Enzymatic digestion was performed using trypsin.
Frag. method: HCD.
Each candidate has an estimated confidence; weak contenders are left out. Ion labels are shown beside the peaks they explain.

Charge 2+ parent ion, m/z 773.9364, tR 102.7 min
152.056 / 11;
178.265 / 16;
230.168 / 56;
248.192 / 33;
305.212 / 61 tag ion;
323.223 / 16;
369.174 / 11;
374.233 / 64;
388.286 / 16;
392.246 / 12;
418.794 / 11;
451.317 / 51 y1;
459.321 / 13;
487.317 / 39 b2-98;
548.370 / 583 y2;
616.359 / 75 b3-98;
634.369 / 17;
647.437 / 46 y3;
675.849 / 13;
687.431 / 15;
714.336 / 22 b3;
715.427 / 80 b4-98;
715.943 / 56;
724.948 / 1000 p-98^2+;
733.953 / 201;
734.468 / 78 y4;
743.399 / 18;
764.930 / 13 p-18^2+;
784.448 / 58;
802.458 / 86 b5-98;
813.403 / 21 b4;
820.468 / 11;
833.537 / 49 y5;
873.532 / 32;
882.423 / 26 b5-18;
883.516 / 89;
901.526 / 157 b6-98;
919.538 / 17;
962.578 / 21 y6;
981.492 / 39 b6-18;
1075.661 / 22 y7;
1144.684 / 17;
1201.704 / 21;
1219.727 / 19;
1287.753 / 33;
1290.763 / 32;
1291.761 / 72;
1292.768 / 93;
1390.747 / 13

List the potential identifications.
(tmtpro)-S(ph)LEVSVPK(tmtpro)
How sure: 0.99

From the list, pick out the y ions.
y1, y2, y3, y4, y5, y6 and y7.

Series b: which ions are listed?
b3 and b4.

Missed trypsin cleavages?
It has none.

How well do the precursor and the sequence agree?
Since the calculated m/z is 773.9405, the error works out to -5.3 ppm.